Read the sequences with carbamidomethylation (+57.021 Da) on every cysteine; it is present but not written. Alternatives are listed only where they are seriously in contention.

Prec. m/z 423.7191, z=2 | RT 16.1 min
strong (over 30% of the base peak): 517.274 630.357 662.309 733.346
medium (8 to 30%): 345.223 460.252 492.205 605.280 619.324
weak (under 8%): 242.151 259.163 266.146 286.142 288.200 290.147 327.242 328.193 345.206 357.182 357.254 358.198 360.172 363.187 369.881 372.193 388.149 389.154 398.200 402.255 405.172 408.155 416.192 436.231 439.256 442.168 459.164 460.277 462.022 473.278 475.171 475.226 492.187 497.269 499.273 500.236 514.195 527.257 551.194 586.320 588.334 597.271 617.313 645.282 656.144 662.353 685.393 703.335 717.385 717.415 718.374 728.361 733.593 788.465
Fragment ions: y2 at 290.147; y3 at 405.172; y4 at 492.205; y5 at 605.280; y6 at 662.309; y7 at 733.346; b3 at 242.151; y3-NH3 at 388.149; y4-NH3 at 475.171; y6-NH3 at 645.282
Ranking:
1. IAGLSDDR	high, 99%
Mods: none | Precursor mass error: -0.8 ppm | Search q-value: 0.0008 | Order not shown by the fragments: D7-R8
Likely co-fragmented peptide: ESLGDAVR/2 at m/z 423.72, with y3 at 345.223; y4 at 460.252; y5 at 517.274; y6 at 630.357; y7 at 717.385

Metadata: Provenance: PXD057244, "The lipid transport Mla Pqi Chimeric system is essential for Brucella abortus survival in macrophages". Organism: Brucella abortus. Recorded for this sample: material: cell lysate; extract: Strep-tag affinity pull-down of MpcA (MagStrep XT beads). Proteolytic enzyme: trypsin. For these measurements the instrument was timsTOF Pro.